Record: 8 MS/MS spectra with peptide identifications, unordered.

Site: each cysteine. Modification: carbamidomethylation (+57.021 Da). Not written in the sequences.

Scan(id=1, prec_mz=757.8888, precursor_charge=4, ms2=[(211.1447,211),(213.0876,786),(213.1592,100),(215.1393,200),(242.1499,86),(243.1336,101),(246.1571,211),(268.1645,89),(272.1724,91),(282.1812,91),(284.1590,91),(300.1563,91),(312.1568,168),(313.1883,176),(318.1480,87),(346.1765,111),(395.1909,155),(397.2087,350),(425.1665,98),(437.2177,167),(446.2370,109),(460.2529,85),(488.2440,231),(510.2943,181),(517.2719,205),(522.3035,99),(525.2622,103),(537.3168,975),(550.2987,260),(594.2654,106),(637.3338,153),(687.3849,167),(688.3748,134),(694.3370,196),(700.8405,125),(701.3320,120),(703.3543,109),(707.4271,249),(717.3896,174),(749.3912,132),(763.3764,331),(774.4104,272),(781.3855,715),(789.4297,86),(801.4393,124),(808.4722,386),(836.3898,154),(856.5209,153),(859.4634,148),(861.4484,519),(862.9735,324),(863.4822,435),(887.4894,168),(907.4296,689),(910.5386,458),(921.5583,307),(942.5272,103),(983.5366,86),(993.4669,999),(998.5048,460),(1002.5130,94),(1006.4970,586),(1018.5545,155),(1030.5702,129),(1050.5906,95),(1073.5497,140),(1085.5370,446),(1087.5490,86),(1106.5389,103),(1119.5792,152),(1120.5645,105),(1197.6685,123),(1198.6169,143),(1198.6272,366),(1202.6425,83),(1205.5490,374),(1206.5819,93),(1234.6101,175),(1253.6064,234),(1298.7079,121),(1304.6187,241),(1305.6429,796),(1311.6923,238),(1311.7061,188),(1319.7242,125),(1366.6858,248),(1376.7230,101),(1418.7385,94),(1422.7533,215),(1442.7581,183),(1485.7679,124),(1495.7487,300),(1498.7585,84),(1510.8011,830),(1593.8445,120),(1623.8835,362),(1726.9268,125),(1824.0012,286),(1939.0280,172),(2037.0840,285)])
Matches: {"LGEHLSGSPDPDVTIAQLLSHSSGLAAEAR": "99%"}
Peak annotations: 993.4669 -> b10 | 1510.8011 -> y15 | 781.3855 -> b8 | 861.4484 -> y9 | 998.5048 -> y10 | 1085.5370 -> y11 | 863.4822 -> y17++ isotope | 1205.5490 -> b12 | 1623.8835 -> y16 | 763.3764 -> b8-H2O | 862.9735 -> y17++ | 1824.0012 -> y18 | 774.4104 -> y8 | 550.2987 -> b5 | 1304.6187 -> b13 | 1422.7533 -> y14-NH3 | 246.1571 -> y2 | 517.2719 -> y5 | 694.3370 -> b14-H2O++ | 1311.7061 -> y13 | 313.1883 -> IAQ internal | 1939.0280 -> y19 | 312.1568 -> PDV internal | 687.3849 -> y7 | 437.2177 -> b4 | 1018.5545 -> y20++ | 637.3338 -> b6 | 1198.6169 -> y12 | 446.2370 -> y4 | 594.2654 -> b12-H2O++ | 522.3035 -> a5 | 425.1665 -> PDPD internal | 300.1563 -> b3 | 242.1499 -> GLA internal

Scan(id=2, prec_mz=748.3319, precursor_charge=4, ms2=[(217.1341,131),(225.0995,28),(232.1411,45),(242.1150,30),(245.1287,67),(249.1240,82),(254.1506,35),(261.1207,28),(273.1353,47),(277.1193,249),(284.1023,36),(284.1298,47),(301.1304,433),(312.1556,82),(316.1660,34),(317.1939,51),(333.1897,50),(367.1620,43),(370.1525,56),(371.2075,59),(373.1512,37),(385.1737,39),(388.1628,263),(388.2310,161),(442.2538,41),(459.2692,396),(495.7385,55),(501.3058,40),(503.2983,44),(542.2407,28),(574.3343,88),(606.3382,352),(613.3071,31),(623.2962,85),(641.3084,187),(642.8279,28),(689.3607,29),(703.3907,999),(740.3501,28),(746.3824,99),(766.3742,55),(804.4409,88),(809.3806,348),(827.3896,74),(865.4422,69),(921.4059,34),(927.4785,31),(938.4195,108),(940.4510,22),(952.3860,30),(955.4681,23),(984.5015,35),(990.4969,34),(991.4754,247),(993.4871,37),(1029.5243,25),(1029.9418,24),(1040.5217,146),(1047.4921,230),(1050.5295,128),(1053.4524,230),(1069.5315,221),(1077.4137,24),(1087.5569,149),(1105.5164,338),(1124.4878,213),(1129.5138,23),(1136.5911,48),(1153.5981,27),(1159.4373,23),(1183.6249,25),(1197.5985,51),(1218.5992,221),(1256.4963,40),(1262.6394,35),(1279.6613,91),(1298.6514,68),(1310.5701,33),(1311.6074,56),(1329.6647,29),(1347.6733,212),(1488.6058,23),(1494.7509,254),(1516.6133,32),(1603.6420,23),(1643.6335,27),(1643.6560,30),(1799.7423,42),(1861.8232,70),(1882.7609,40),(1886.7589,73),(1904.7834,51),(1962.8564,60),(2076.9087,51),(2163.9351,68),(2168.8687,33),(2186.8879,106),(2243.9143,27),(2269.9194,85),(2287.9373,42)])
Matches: {"YHSPGVWSNTCCGHPYPGETPFAAAAR": "99%"}
Peak annotations: 703.3907 -> y7 | 301.1304 -> b2 | 459.2692 -> y5 | 606.3382 -> y6 | 809.3806 -> b7-H2O | 388.1628 -> b3 | 1347.6733 -> y13 | 641.3084 -> b6 | 388.2310 -> y4 | 1087.5569 -> y11 | 217.1341 -> PF-CO internal | 2186.8879 -> b19 | 804.4409 -> y8 | 623.2962 -> b6-H2O | 2269.9194 -> b20-H2O | 312.1556 -> b6-H2O++ | 827.3896 -> b7 | 1886.7589 -> b16-NH3 | 1861.8232 -> y17 | 2163.9351 -> y20 | 245.1287 -> PF internal | 1962.8564 -> y18 | 371.2075 -> y4-NH3 | 370.1525 -> b3-H2O | 317.1939 -> y3 | 2076.9087 -> y19 | 273.1353 -> a2 | 2287.9373 -> b20 | 385.1737 -> PGET internal | 254.1506 -> PGV internal | 990.4969 -> y10 | 316.1660 -> PFA internal | 2168.8687 -> b19-H2O | 613.3071 -> a6 | 242.1150 -> SPG internal | 952.3860 -> b16++ | 1643.6560 -> b14 | 1329.6647 -> y13-H2O | 225.0995 -> HS internal | 542.2407 -> b5 | 1129.5138 -> b10

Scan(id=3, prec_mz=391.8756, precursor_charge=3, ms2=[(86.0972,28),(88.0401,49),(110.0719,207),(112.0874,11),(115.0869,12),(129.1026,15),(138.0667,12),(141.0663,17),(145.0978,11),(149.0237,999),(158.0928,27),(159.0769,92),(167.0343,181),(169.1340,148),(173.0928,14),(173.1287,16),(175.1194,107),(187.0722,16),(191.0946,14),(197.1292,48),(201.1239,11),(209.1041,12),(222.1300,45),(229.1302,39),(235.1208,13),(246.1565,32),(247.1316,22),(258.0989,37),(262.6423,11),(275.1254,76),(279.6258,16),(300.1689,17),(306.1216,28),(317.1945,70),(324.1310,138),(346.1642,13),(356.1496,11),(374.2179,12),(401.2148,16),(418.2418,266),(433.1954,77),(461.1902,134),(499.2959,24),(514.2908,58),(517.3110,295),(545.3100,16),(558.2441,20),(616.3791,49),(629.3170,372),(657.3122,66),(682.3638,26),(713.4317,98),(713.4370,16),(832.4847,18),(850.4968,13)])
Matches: {"DAHHPVVTAAR": "99%"}
Peak annotations: 629.3170 -> a6 | 517.3110 -> y5 | 418.2418 -> y4 | 110.0719 -> immonium H | 169.1340 -> PV-CO internal | 324.1310 -> b3 | 461.1902 -> b4 | 175.1194 -> y1 | 713.4317 -> y7 | 159.0769 -> a2 | 433.1954 -> a4 | 275.1254 -> HH internal | 317.1945 -> y3 | 657.3122 -> b6 | 616.3791 -> y6 | 88.0401 -> a1 | 197.1292 -> PV internal | 229.1302 -> y2-NH3 | 246.1565 -> y2 | 306.1216 -> b3-H2O | 158.0928 -> y1-NH3 | 499.2959 -> y5-H2O | 247.1316 -> HH-CO internal | 558.2441 -> b5 | 832.4847 -> y8-H2O | 300.1689 -> y3-NH3 | 401.2148 -> y4-NH3 | 187.0722 -> b2 | 173.1287 -> VT-CO internal | 279.6258 -> b5++ | 173.0928 -> TA internal | 235.1208 -> HP internal | 346.1642 -> AHH internal | 850.4968 -> y8 | 209.1041 -> AH internal | 112.0874 -> immonium R-NH3 | 145.0978 -> TA-CO internal | 201.1239 -> VT internal

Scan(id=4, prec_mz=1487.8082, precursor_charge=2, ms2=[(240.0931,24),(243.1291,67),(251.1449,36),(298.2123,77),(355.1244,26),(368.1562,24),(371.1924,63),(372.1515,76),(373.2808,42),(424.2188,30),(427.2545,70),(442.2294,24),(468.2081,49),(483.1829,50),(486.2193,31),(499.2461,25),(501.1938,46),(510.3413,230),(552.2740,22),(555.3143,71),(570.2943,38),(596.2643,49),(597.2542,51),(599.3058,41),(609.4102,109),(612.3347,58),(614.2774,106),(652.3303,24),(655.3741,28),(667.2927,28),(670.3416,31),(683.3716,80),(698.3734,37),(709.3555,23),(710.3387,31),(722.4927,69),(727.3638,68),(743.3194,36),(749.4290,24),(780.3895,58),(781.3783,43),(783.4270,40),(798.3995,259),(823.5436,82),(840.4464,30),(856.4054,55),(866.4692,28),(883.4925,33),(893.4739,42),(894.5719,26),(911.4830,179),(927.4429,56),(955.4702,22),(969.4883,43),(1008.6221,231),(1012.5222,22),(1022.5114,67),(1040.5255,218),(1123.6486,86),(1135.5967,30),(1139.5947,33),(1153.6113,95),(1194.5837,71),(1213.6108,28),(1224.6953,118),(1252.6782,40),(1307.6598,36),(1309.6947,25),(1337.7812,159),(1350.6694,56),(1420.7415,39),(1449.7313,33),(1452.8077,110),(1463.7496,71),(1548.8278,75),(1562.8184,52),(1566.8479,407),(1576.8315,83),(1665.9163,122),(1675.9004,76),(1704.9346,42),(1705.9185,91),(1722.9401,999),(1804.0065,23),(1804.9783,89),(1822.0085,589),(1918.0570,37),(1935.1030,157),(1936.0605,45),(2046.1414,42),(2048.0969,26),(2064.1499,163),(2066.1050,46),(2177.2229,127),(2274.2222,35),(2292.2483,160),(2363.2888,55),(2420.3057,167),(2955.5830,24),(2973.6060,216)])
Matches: {"ALLEQGADIEIVGVNDLTDNATLVHLLK": "99%"}
Peak annotations: 1722.9401 -> y16 | 1822.0085 -> y17 | 1566.8479 -> y14 | 798.3995 -> b8 | 1008.6221 -> y9 | 510.3413 -> y4 | 1040.5255 -> b10 | 911.4830 -> b9 | 2420.3057 -> y23 | 2064.1499 -> y19 | 2292.2483 -> y21 | 1337.7812 -> y12 | 1935.1030 -> y18 | 2177.2229 -> y20 | 1665.9163 -> y15 | 1224.6953 -> y11 | 1452.8077 -> y13 | 609.4102 -> y5 | 1153.6113 -> b11 | 1705.9185 -> y16-NH3 | 1804.9783 -> y17-NH3 | 1123.6486 -> y10 | 823.5436 -> y7 | 683.3716 -> b7 | 298.2123 -> b3 | 372.1515 -> QGAD internal | 1548.8278 -> y14-H2O | 555.3143 -> b5 | 427.2545 -> b4 | 722.4927 -> y6 | 1022.5114 -> b10-H2O | 371.1924 -> LEQ internal | 780.3895 -> b8-H2O | 612.3347 -> b6 | 2363.2888 -> y22 | 781.3783 -> b8-NH3 | 373.2808 -> y3 | 893.4739 -> b9-H2O | 1704.9346 -> y16-H2O | 2046.1414 -> y19-H2O | 1252.6782 -> b12 | 1918.0570 -> y18-NH3 | 2274.2222 -> y21-H2O | 883.4925 -> a9 | 1135.5967 -> b11-H2O | 655.3741 -> a7 | 894.5719 -> y8 | 1309.6947 -> b13 | 442.2294 -> VNDL internal | 1804.0065 -> y17-H2O

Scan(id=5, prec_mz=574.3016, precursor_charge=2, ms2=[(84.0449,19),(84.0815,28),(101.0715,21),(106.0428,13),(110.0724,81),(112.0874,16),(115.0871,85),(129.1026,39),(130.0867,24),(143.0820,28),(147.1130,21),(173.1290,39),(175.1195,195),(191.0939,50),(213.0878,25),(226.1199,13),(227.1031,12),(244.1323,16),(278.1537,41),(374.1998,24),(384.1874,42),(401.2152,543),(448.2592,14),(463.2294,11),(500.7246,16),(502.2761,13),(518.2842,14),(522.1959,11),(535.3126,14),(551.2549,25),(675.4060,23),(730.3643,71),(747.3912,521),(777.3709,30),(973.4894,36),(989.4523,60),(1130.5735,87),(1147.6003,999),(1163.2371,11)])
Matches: {"RIQHPDPER": "90%"}
Peak annotations: 1147.6003 -> p | 401.2152 -> y3 | 747.3912 -> b6 | 175.1195 -> y1 | 110.0724 -> immonium H | 730.3643 -> b6-NH3 | 384.1874 -> y3-NH3 | 973.4894 -> b8 | 213.0878 -> PD internal | 374.1998 -> b6++ | 101.0715 -> immonium Q | 84.0449 -> immonium E-H2O | 112.0874 -> immonium R-NH3 | 518.2842 -> b4-NH3 | 535.3126 -> b4 | 227.1031 -> PE internal

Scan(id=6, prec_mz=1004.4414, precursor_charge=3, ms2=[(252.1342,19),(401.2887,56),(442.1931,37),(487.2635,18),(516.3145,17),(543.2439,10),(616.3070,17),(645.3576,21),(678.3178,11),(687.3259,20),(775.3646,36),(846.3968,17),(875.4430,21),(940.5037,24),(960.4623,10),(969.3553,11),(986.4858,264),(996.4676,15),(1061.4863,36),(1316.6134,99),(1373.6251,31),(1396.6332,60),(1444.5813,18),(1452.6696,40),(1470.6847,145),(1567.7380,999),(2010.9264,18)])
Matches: {"TAEANDNGETPGTGEPPGPGTGSATEEGGTRP": "90%"}
Peak annotations: 1567.7380 -> y17 | 1470.6847 -> y16 | 1316.6134 -> y14 | 1452.6696 -> y16-H2O | 442.1931 -> PGTGE internal | 1061.4863 -> y11 | 775.3646 -> y17-H2O++ | 1373.6251 -> y15 | 687.3259 -> y15++ | 252.1342 -> PPG internal | 487.2635 -> y5 | 1444.5813 -> b15 | 846.3968 -> y8 | 616.3070 -> y6 | 678.3178 -> y15-H2O++

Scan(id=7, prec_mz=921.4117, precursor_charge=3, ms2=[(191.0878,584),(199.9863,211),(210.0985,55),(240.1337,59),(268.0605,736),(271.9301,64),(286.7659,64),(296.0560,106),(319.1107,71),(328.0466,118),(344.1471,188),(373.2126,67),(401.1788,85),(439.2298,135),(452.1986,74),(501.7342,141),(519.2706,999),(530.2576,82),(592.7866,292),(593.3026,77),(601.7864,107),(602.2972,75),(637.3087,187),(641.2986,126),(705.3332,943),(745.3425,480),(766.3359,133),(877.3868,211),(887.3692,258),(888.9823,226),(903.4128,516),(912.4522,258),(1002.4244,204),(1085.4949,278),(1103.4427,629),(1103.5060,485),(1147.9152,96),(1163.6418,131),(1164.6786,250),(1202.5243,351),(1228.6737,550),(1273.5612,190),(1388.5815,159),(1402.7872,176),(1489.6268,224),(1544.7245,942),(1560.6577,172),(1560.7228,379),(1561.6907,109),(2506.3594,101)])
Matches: {"AAHEHGYHVTVATDAVTDMDEEAHR": "99%"}
Peak annotations: 1103.4427 -> y9 | 1103.5060 -> b10 | 745.3425 -> b14++ | 1560.7228 -> b15 | 1202.5243 -> y10 | 592.7866 -> b11-H2O++ | 1085.4949 -> b10-H2O | 887.3692 -> y7 | 1489.6268 -> y13 | 1273.5612 -> y11 | 637.3087 -> b12++ | 1560.6577 -> y14 | 1388.5815 -> y12 | 501.7342 -> b9++ | 766.3359 -> b7 | 641.2986 -> y5 | 601.7864 -> b11++ | 452.1986 -> b8++

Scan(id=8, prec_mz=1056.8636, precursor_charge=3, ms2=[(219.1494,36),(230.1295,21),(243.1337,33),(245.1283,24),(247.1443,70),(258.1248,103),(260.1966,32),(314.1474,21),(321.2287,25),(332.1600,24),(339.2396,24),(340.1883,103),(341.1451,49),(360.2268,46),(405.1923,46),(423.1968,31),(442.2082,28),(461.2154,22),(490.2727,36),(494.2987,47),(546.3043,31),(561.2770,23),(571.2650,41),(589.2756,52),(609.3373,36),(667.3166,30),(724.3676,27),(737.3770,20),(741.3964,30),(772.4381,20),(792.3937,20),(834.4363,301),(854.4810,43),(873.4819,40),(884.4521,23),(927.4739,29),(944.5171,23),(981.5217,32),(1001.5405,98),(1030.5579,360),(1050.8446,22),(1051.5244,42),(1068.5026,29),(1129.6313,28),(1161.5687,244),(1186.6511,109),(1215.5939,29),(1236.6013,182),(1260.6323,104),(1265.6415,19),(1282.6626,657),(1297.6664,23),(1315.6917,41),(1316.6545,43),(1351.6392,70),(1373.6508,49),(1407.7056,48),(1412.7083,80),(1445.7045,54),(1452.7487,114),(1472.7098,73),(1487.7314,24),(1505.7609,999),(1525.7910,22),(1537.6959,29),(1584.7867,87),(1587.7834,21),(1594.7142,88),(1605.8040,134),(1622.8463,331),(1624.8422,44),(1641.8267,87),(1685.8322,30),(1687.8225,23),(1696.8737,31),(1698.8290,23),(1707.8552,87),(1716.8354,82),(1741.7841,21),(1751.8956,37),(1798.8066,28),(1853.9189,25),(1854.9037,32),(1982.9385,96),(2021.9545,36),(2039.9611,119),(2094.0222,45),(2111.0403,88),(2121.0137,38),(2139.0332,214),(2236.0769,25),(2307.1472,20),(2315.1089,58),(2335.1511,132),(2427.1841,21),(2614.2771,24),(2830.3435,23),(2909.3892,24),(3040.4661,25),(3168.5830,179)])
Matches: {"KPIESWLTDMDGVLMHEGVPVPGADSFIK": "99%"}
Peak annotations: 1030.5579 -> y10 | 834.4363 -> y8 | 2139.0332 -> b19 | 1236.6013 -> b23-NH3++ | 3168.5830 -> p | 2335.1511 -> b21 | 2039.9611 -> b18 | 1452.7487 -> y14 | 1186.6511 -> y12 | 340.1883 -> PIE internal | 1982.9385 -> b17 | 2111.0403 -> a19 | 1584.7867 -> p++ | 1716.8354 -> b15 | 1472.7098 -> b13 | 2315.1089 -> y22 | 1373.6508 -> b12 | 341.1451 -> PGAD internal | 494.2987 -> y4 | 854.4810 -> b7 | 1315.6917 -> y13 | 2121.0137 -> b19-H2O | 2021.9545 -> b18-H2O | 260.1966 -> y2 | 423.1968 -> HEGV internal | 1696.8737 -> y16 | 741.3964 -> b6 | 1129.6313 -> y11 | 724.3676 -> b6-NH3 | 321.2287 -> b3-H2O | 2236.0769 -> b20 | 3040.4661 -> y28 | 2614.2771 -> y24 | 2909.3892 -> b27 | 339.2396 -> b3 | 1698.8290 -> b15-H2O | 2830.3435 -> y26 | 792.3937 -> y15++ | 2307.1472 -> a21 | 737.3770 -> y7

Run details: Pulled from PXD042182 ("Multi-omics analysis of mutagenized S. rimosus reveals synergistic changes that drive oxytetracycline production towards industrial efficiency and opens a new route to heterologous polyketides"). Species: Streptomyces rimosus subsp. rimosus. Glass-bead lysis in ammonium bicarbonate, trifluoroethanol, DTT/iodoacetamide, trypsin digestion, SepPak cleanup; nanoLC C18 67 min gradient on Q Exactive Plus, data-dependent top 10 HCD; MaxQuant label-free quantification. Peptides were generated by digestion with trypsin. The peak lists were processed by MaxQuant, which moves fragments of known charge to their 1+ m/z.